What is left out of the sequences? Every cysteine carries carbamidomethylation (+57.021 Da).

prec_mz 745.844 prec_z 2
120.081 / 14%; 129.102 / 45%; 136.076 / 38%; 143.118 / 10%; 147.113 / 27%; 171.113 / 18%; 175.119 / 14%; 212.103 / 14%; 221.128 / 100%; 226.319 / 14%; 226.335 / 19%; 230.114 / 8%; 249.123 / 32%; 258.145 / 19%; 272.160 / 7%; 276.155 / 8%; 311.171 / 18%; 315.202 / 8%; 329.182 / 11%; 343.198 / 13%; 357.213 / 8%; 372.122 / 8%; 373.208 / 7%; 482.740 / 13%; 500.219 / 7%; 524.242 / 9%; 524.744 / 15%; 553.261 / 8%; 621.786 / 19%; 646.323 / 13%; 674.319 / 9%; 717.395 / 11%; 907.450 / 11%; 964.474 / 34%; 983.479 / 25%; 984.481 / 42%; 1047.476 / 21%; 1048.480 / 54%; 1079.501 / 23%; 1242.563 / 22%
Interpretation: TFYDGPEKNYEK [99%]
Mods: none; Formula: C68H95N15O23; Calculated mass: 1489.6725 Da; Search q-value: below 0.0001; Protein match: NADH dehydrogenase [ubiquinone] 1 beta subcomplex subunit 5, mitochondrial (Ndufb5, D4A565); Species: Rattus norvegicus
What each peak is: y1 (147.113) | y2 (276.155) | y4 (553.261) | y7 (907.450) | y8 (964.474) | y8^2 (482.740) | y9 (1079.501) | y10 (1242.563) | y10^2 (621.786) | b2 (249.123) | y1-H2O (129.102) | y2-H2O (258.145) | a2 (221.128) | immonium F (120.081) | immonium Y (136.076)

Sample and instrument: The sample was sourced from Rattus norvegicus. Proteolysis was carried out with trypsin. The data come from Orbitrap Exploris 480.